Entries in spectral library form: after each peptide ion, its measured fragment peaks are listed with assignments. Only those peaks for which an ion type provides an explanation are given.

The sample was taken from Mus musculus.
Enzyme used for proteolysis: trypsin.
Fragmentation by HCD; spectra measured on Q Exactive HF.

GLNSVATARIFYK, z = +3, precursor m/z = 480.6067
> 120.081=19 [immonium F]
> 129.102=21 [y(1)-H2O]
> 130.086=16 [y(1)-NH3]
> 136.076=20 [immonium Y]
> 143.118=100 [a(2)]
> 147.113=25 [y(1)]
> 159.113=12 [int. SV-CO]
> 171.113=21 [b(2)]
> 174.087=7 [int. NS-CO]
> 184.072=4 [int. NS-H2O]
> 187.108=9 [int. SV]
> 202.083=13 [int. NS]
> 283.142=7 [int. NSV-H2O]
> 301.151=8 [int. NSV]
> 310.177=10 [y(2)]
> 449.762=4 [y(7)(2+)]
> 457.245=4 [y(3)]
> 471.257=5 [b(5)]
> 485.280=18 [y(8)(2+)]
> 534.816=9 [y(9)(2+)]
> 578.332=10 [y(10)(2+)]
> 626.344=4 [y(11)-H2O(2+)]
> 626.841=14 [y(11)-NH3(2+)]
> 635.353=13 [y(11)(2+)]
> 635.851=13 [y(11)(2+) M+1]
> 797.468=5 [y(6)]
> 898.515=17 [y(7)]
> 969.554=36 [y(8)]
> 1068.630=7 [y(9)]
Reliability: 0.99

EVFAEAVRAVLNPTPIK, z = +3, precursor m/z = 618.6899
> 102.055=10 [a(1)]
> 120.081=100 [immonium F]
> 129.102=17 [y(1)-H2O]
> 130.086=10 [y(1)-NH3]
> 147.113=23 [y(1)]
> 171.113=6 [int. AV]
> 183.149=8 [int. PI-CO]
> 191.118=10 [int. FA-CO]
> 200.140=7 [int. LN-CO]
> 201.123=69 [a(2)]
> 211.108=12 [b(2)-H2O]
> 211.143=7 [int. PI]
> 219.113=9 [int. FA]
> 228.136=5 [int. LN]
> 229.118=21 [b(2)]
> 348.157=4 [int. FAE]
> 357.250=45 [y(3)]
> 358.176=21 [b(3)-H2O]
> 429.211=5 [b(4)-H2O]
> 442.738=4 [b(8)-H2O(2+)]
> 554.849=5 [y(10)(2+)]
> 555.351=14 [y(5)]
> 604.385=8 [y(11)(2+)]
> 639.899=28 [y(12)(2+)]
> 669.392=8 [y(6)]
> 695.418=4 [y(13)-H2O(2+)]
> 704.419=44 [y(13)(2+)]
> 730.934=4 [y(14)-H2O(2+)]
> 731.434=5 [y(14)-H2O(2+) M+1]
> 739.939=51 [y(14)(2+)]
> 782.483=10 [y(7)]
> 813.474=68 [y(15)(2+)]
> 955.507=6 [b(9)-H2O]
> 1054.575=5 [b(10)-H2O]
> 1072.584=5 [b(10)]
Reliability: 0.99